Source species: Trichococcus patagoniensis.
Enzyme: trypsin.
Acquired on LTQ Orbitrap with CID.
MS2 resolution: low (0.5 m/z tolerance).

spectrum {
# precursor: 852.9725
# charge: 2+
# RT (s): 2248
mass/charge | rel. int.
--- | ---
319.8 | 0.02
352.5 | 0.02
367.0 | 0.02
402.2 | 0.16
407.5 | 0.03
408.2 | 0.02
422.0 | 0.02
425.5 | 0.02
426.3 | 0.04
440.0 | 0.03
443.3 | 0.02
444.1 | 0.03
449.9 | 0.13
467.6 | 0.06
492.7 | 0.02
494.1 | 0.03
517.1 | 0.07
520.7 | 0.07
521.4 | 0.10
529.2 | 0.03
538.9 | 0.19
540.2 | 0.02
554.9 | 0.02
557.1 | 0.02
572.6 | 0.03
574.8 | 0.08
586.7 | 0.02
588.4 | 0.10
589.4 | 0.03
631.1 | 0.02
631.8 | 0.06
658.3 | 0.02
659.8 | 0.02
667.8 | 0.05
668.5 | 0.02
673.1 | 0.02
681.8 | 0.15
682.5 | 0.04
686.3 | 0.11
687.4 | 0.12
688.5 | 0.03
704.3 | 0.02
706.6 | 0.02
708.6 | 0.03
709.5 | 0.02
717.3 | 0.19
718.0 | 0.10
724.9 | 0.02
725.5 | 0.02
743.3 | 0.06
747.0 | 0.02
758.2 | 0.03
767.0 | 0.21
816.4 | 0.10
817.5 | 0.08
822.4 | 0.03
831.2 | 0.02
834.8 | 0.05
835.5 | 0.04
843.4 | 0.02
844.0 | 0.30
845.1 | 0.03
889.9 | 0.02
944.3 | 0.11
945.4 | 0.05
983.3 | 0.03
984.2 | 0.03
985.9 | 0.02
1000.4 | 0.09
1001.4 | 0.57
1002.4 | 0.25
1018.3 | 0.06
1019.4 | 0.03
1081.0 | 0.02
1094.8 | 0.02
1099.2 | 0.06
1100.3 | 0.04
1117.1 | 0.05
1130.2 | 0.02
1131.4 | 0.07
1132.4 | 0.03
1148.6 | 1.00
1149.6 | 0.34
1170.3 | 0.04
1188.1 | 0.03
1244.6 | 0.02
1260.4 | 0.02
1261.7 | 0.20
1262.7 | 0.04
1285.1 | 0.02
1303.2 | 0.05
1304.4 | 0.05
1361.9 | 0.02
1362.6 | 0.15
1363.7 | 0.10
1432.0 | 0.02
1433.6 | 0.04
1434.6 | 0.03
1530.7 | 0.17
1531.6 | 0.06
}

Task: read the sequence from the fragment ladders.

Precursor at m/z 852.9725 and 2+, hence neutral mass 1703.930 Da.

y series from the C-terminal end, starting value H2O + H+ (19.018):
y(n) 402.2: +383.2 = a gap, not read here
y(n) 517.1: +114.9 = D
y(n) 588.4: +71.3 = A
y(n) 687.4: +99.0 = V
y(n) 816.4: +129.0 = E
y(n) 944.3: +127.9 = K/Q
y(n) 1001.4: +57.1 = G
y(n) 1148.6: +147.2 = F
y(n) 1261.7: +113.1 = L/I
y(n) 1362.6: +100.9 = T
Beyond the last y ion, up to the whole peptide (MH+): 342.3 = a gap, perhaps R + W

b series, read from the N-terminus, beginning at a proton (1.007):
b(n) 704.3: +703.3 = a gap, not read here
b(n) 1530.7: +826.4 = a gap, not read here
Step from the final b ion to the whole peptide (MH+ - H2O): 156.2 = R

Between the cleavages of b 1530.7 and y 402.2, by the precursor mass: 227.0 = a gap, perhaps A + R, or K/Q + V, or L/I + N

That gives [342.3]TLFG(K/Q)EVAD[227.0]R; these steps do not settle the rest. Leu and Ile weigh the same, so both are written L.

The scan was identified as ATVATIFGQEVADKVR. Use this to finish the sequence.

The gap of 342.3 is ATVA, calculated 342.190.
The gap of 227.0 is KV, calculated 227.163.
Calculated mass 1703.921 Da; observed 1703.930 Da.

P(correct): 0.99
Explained peaks:
402.2 y3+
426.3 b5-H2O+
517.1 y4+
529.2 a6+
574.8 y10++
588.4 y5+
589.4 y5+ iso1
681.8 y12++
686.3 b7-H2O+
687.4 y6+
688.5 y6+ iso1
704.3 b7+
717.3 y13++
743.3 b8-H2O+
767.0 y14++
816.4 y7+
844.0 p-H2O++
944.3 y8+
945.4 y8+ iso1
1000.4 b10-H2O+
1001.4 y9+
1002.4 y9+ iso1
1131.4 y10-NH3+
1132.4 y10-NH3+ iso1
1148.6 y10+
1149.6 y10+ iso1
1244.6 y11-NH3+
1261.7 y11+
1262.7 y11+ iso1
1362.6 y12+
1363.7 y12+ iso1
1530.7 b15+
1531.6 b15+ iso1